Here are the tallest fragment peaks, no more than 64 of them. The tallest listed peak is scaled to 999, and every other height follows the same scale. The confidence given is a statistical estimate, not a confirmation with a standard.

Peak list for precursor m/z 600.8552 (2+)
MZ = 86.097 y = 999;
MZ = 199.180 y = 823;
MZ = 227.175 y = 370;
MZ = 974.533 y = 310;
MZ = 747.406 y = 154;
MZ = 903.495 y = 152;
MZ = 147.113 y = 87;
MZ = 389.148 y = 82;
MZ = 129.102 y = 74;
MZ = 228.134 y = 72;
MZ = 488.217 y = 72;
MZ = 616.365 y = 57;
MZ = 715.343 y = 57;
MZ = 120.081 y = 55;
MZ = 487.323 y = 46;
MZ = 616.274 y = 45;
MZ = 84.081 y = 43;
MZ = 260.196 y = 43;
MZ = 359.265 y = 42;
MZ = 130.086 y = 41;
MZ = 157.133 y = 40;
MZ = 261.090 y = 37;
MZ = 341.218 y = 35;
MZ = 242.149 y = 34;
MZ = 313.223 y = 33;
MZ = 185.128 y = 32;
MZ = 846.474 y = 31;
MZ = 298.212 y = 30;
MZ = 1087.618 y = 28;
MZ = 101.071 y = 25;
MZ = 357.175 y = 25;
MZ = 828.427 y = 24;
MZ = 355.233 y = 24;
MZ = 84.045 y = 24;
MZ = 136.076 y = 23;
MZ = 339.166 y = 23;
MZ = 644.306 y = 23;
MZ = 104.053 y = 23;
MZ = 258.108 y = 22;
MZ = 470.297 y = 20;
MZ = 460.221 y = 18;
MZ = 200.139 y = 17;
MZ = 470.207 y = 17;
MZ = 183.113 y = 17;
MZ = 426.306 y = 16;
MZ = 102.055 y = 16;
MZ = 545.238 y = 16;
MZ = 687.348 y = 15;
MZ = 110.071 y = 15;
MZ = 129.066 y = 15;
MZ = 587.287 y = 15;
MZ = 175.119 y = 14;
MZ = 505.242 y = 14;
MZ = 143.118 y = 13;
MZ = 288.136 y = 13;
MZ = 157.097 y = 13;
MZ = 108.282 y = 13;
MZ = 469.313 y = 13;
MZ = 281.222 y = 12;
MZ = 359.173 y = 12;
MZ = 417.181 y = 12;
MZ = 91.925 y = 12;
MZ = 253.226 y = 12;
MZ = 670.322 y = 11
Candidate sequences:
  LLAGVMEQVIK - 99%
Formula: C54H97N13O15S
Theoretical neutral mass: 1199.6948 Da
Share of listed intensity explained: 89%
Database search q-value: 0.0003
Organism: Acetivibrio thermocellus
Matched peaks:
86.097	imm. L/I
199.180	a2
227.175	b2
974.533	y9
747.406	y6
903.495	y8
147.113	y1
389.148	int. MEQ
129.102	y1-H2O
228.134	int. QV
488.217	int. VMEQ
616.365	y5
487.323	y4
84.081	imm. K-NH3
260.196	y2
359.265	y3
130.086	y1-NH3
157.133	int. LA-CO
261.090	int. ME
341.218	int. QVI
242.149	int. LAG
185.128	int. LA
846.474	y7
298.212	b3
1087.618	y10
101.071	imm. Q
357.175	int. EQV
355.233	b4
84.045	imm. E-H2O
339.166	int. EQV-H2O
104.053	imm. M
258.108	int. EQ
470.297	y4-NH3
200.139	int. QV-CO
102.055	imm. E
129.066	int. AG
288.136	int. GVM
157.097	int. GV
469.313	y4-H2O
359.173	int. AGVM
417.181	int. GVME

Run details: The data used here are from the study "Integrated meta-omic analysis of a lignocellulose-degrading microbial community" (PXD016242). Experimental condition: organism: SEM1b microbial consortium (Ruminiclostridium thermocellum, Coprothermobacter proteolyticus, Methanothermobacter thermautotrophicus and others); material: cells from culture; medium: spruce cellulose medium; time: 13 h. Peptides were generated by digestion with trypsin. MS2 spectra: HCD, acquired on Q Exactive.